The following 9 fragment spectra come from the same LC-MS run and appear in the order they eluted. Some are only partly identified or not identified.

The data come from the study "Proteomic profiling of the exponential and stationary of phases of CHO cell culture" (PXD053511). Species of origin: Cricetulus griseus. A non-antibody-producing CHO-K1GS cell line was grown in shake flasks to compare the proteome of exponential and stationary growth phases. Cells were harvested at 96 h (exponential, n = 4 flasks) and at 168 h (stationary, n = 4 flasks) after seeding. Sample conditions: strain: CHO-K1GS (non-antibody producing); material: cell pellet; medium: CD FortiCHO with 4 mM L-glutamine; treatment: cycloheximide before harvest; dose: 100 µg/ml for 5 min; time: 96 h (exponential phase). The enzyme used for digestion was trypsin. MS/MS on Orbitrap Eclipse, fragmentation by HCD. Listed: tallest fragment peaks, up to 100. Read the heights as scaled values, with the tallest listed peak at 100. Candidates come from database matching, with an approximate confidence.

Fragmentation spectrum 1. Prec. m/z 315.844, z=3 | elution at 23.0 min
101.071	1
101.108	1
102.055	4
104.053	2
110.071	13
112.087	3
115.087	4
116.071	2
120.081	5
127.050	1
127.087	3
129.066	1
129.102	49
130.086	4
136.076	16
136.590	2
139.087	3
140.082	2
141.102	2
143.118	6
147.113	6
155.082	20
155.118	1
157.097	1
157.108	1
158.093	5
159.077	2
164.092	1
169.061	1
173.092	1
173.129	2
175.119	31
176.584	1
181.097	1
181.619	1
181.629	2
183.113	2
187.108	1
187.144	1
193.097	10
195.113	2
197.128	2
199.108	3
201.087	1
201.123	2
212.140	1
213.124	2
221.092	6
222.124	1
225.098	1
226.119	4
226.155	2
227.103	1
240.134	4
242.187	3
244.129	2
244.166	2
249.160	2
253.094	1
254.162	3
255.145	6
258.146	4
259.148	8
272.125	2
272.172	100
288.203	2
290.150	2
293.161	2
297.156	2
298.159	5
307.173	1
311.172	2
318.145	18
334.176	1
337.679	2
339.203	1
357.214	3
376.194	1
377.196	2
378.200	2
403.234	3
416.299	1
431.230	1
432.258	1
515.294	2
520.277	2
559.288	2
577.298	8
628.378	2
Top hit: PGYLKDPR [90%]
PTMs: none | Bonds covered: 5 of 7 | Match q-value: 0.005
Assignments: 101.11 Imm-K; 112.09 Imm-R-NH3; 127.09 a2; 136.08 Imm-Y; 136.59 y2^2+; 155.08 b2; 157.11 y1-H2O; 158.09 y1-NH3; 175.12 y1; 193.10 int GY-CO; 221.09 int GY; 242.19 int LK; 244.13 int KD; 254.16 y2-H2O; 255.15 y2-NH3; 272.17 y2; 290.15 a3; 318.15 b3; 334.18 int GYL; 337.68 b6^2+; 357.21 int LKD; 403.23 a4; 431.23 b4; 515.29 y4; 520.28 int YLKD; 628.38 y5

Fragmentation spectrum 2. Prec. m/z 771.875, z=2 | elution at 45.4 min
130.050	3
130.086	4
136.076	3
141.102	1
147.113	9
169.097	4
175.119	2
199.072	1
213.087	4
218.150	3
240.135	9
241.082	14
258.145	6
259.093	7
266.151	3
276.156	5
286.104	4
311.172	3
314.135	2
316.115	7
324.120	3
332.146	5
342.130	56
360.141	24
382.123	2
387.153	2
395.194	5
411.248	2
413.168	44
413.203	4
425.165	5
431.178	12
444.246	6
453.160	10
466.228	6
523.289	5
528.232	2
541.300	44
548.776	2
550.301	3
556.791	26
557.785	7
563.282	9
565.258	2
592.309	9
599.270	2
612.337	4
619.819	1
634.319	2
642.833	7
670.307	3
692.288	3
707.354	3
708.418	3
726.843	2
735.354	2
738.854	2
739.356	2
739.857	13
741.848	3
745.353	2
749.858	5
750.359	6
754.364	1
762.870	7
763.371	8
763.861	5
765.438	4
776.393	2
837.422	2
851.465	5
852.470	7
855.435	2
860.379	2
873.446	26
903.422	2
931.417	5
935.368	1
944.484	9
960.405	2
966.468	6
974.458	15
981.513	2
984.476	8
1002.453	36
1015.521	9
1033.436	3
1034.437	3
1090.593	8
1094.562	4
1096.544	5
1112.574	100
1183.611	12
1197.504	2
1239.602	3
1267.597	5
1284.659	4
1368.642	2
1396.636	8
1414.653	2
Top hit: unidentified

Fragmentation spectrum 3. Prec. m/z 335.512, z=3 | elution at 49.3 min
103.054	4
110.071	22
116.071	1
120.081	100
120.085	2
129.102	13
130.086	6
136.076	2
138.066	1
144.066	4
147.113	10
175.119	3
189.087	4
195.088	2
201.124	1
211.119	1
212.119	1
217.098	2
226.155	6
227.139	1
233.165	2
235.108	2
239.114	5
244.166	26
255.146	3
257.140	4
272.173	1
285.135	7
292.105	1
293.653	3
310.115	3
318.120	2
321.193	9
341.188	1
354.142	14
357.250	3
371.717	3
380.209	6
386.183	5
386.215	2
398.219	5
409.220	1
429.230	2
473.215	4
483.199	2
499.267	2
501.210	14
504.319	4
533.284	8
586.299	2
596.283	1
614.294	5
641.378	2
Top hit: FDTHFLPK [99%]
PTMs: none | Bonds covered: 7 of 7 | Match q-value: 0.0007
Assignments: 110.07 Imm-H; 120.08 Imm-F; 129.10 y1-H2O; 130.09 y1-NH3; 147.11 y1; 211.12 int TH-CO; 226.16 y2-H2O; 227.14 y2-NH3; 235.11 a2; 239.11 int TH; 244.17 y2; 257.14 int HF-CO; 285.14 int HF; 321.19 y5^2+; 354.14 int DTH; 357.25 y3; 371.72 y6^2+; 386.18 int THF; 398.22 int HFL; 429.23 y7^2+; 473.22 a4; 483.20 b4-H2O; 499.27 int THFL; 501.21 b4; 504.32 y4; 641.38 y5

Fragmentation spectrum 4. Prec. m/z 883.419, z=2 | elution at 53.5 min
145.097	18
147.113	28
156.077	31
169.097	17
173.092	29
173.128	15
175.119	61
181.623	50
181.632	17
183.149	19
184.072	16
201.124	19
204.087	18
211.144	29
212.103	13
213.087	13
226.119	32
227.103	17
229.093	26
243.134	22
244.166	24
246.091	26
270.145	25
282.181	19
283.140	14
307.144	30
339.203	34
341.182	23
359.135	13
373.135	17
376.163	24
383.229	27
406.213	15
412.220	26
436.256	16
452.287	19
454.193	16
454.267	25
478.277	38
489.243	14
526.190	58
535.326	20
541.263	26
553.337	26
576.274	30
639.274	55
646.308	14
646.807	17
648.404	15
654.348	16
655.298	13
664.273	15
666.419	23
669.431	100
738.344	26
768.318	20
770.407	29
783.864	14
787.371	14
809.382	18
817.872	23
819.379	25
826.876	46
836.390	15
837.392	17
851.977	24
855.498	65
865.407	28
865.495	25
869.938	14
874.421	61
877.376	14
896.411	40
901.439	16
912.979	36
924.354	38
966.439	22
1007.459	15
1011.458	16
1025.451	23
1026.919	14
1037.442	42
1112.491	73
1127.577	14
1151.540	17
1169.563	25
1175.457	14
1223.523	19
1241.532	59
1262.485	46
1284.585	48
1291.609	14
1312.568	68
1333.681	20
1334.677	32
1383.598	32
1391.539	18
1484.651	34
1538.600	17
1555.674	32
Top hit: LPATAAESESAVISN[Ammonia-loss]GEH [70%]
Assignments: 156.08 y1; 183.15 a2; 211.14 b2; 270.15 int PAT; 282.18 b3; 341.18 int PATA; 383.23 b4; 412.22 int PATAA; 436.26 b5-H2O; 454.27 b5; 526.19 y5; 541.26 int PATAAE; 639.27 y6; 654.35 b7; 738.34 y7; 809.38 y8; 817.87 y17-H2O^2+; 826.88 y17^2+; 896.41 y9; 1025.45 y10; 1112.49 y11; 1223.52 y12-H2O; 1241.53 y12; 1312.57 y13; 1383.60 y14; 1484.65 y15

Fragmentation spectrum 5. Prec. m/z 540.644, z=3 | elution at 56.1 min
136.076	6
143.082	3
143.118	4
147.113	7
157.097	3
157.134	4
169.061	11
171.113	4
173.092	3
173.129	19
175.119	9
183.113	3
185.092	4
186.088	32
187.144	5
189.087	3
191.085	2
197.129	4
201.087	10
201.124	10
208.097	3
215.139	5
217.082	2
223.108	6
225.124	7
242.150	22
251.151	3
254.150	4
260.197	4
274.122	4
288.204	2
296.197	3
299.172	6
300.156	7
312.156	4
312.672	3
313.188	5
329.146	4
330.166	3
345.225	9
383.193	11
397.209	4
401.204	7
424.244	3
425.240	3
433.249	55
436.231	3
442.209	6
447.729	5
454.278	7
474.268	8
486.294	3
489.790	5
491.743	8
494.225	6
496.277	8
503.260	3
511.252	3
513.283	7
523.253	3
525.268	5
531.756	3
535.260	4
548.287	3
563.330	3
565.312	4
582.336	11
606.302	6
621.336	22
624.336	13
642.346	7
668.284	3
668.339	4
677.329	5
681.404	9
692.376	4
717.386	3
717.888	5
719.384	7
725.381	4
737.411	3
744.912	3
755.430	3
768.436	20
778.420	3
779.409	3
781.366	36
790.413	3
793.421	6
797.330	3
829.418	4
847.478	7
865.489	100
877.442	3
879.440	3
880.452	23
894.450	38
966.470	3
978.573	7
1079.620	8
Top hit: LQAEVTLPSVQGHLK [75%]
Assignments: 147.11 y1; 225.12 b2-NH3; 242.15 b2; 260.20 y2; 300.16 int AEV; 312.16 int EVT-H2O; 313.19 b3; 329.15 int QAE; 330.17 int EVT; 401.20 int AEVT; 424.24 y8-H2O^2+; 433.25 y8^2+; 436.23 int QGHL; 454.28 y4; 489.79 y9^2+; 565.31 y5-NH3; 582.34 y5; 606.30 int PSVQGH; 624.34 b6-H2O; 642.35 b6; 681.40 y6; 737.41 b14^2+; 744.91 y14-H2O^2+; 755.43 b7; 768.44 y7; 847.48 y8-H2O; 865.49 y8; 978.57 y9; 1079.62 y10

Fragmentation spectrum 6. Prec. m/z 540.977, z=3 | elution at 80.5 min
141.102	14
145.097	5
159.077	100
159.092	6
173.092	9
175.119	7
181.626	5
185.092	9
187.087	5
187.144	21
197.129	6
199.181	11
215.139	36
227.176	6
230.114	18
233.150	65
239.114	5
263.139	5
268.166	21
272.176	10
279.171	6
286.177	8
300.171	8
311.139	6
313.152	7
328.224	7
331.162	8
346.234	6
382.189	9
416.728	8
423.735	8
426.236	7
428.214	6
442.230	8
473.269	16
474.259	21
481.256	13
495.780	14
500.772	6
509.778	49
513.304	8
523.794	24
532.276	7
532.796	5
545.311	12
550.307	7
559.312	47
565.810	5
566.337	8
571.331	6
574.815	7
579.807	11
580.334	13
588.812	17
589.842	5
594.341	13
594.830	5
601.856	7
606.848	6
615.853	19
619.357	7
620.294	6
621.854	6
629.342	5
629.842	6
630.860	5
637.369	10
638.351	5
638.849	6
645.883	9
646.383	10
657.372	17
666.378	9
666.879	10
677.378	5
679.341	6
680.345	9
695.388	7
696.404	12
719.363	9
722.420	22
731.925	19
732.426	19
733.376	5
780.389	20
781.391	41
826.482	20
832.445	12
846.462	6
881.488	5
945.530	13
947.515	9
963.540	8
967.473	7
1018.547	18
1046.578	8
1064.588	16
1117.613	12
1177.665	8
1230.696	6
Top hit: SAATLITHPFHVITL [99%]
PTMs: none | Bonds covered: 10 of 14 | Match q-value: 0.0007 | Peptide ends: one end was not made by the enzyme
Assignments: 159.08 b2; 215.14 y2-H2O; 230.11 b3; 233.15 y2; 268.17 int ATL-H2O; 286.18 int ATL; 313.15 b4-H2O; 328.22 y3-H2O; 331.16 b4; 346.23 y3; 382.19 int HPF; 426.24 b5-H2O; 473.27 y8-H2O^2+; 481.26 int PFHV; 523.79 y9-H2O^2+; 532.80 y9^2+; 579.81 b11-H2O^2+; 580.33 y10-H2O^2+; 588.81 b11^2+; 594.34 int PFHVI; 629.34 b12-H2O^2+; 629.84 b12-H2O^2+ iso1; 638.35 b12^2+; 638.85 b12^2+ iso1; 645.88 y11^2+; 646.38 y11^2+ iso1; 695.39 int PFHVIT; 696.40 y12^2+; 731.93 y13^2+; 732.43 y13^2+ iso1; 826.48 y7; 945.53 y8-H2O; 963.54 y8; 1046.58 y9-H2O; 1064.59 y9; 1177.67 y10

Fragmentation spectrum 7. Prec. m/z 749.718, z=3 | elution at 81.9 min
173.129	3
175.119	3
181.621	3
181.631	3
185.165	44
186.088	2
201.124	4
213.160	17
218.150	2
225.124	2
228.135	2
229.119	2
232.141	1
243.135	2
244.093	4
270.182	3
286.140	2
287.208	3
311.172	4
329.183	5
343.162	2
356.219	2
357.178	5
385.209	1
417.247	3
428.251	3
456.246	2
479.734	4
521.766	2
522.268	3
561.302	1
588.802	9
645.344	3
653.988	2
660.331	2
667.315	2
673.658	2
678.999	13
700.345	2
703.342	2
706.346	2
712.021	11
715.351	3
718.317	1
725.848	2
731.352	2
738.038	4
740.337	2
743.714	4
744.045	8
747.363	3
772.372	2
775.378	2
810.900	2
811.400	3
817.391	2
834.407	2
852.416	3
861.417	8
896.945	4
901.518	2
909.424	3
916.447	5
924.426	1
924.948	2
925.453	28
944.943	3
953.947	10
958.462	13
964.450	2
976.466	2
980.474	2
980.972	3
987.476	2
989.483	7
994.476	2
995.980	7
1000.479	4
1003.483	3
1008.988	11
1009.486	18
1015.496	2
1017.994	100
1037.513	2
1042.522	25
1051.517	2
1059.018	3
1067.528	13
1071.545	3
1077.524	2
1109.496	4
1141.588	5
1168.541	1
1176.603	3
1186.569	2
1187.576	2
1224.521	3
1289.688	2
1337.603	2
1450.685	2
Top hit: LVGQGATAVLLDLPNSGGEAQAK + a calcium ion in place of two protons (+37.947 Da) (site open) [90%]
Assignments: 185.17 a2; 186.09 int GQ; 201.12 y2-NH3; 213.16 b2; 218.15 y2; 244.09 int GGE; 270.18 b3; 329.18 y3-NH3; 417.25 y4; 479.73 y10^2+; 660.33 y7; 679.00 y21^3+; 712.02 y22^3+; 725.85 y14^2+; 743.71 prec-H2O^3+; 744.05 prec-NH3^3+; 747.36 y8; 775.38 y15^2+; 810.90 y16^2+; 811.40 y16^2+ iso1; 852.42 y17-H2O^2+; 896.95 y18^2+; 916.45 y19-H2O^2+; 925.45 y19^2+; 958.46 y10; 980.47 y20-H2O^2+; 980.97 y20-NH3^2+; 989.48 y20^2+; 1008.99 y21-H2O^2+; 1009.49 y21-NH3^2+; 1017.99 y21^2+; 1059.02 y22-NH3^2+; 1067.53 y22^2+; 1071.55 y11; 1176.60 b12; 1224.52 y12; 1289.69 b13; 1337.60 y13; 1450.69 y14

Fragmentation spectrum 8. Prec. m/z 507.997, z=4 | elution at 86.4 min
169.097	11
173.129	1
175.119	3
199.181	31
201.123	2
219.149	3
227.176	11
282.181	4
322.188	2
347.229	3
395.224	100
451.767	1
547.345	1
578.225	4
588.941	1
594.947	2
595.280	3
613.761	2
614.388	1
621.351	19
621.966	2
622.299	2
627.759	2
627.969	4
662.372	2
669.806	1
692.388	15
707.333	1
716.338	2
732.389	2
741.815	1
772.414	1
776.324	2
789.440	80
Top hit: FVDHVFDEQVIDSLTVK and a calcium ion in place of two protons (+37.947 Da), position not fixed by the fragments [40%]
Assignments: 219.15 a2; 347.23 y3; 547.35 y5; 578.23 b9^2+; 594.95 y15^3+; 595.28 y15^3+ iso1; 627.76 b10^2+; 627.97 y16^3+; 662.37 y6; 707.33 y12-H2O^2+; 716.34 y12^2+; 741.82 b12^2+; 776.32 b13-H2O^2+

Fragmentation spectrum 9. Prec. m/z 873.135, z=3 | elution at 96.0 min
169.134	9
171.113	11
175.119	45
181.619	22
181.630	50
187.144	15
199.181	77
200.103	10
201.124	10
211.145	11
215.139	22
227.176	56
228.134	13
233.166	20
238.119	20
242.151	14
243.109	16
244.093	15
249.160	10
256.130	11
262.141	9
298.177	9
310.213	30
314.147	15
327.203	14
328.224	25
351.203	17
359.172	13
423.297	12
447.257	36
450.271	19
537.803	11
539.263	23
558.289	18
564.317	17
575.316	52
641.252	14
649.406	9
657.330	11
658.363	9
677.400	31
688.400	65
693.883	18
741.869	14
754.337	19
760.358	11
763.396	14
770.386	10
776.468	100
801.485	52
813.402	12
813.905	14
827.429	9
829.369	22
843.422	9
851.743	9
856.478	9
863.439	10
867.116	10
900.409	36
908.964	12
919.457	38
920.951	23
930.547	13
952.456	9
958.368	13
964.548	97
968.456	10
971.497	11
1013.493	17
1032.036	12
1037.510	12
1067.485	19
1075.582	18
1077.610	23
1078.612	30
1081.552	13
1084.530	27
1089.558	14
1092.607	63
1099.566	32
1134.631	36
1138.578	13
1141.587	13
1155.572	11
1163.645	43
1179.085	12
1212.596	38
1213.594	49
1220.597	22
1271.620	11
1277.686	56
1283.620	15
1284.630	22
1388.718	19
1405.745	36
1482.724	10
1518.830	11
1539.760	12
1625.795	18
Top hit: IITITGT[Formyl]QDQIQNAQYLLQNSVK [45%] or IITIT[Formyl]GTQDQIQNAQYLLQNSVK [40%]
Same sequence; the site is what is uncertain.
Protein: Heterogeneous nuclear ribonucleoprotein K (Hnrnpk, A0A8C2MJP9) | Organism: Cricetulus griseus
Assignments for the leading candidate: 199.18 a2; 227.18 b2; 310.21 b3-H2O; 314.15 int QNA; 328.22 b3; 423.30 b4-H2O; 447.26 y4; 537.80 y9-H2O^2+; 558.29 y5-NH3; 575.32 y5; 688.40 y6; 801.49 y7; 856.48 b8; 964.55 y8; 1075.58 y9-NH3; 1081.55 b10-H2O; 1092.61 y9; 1099.57 b10; 1163.65 y10; 1277.69 y11; 1388.72 y12-NH3; 1405.75 y12; 1518.83 y13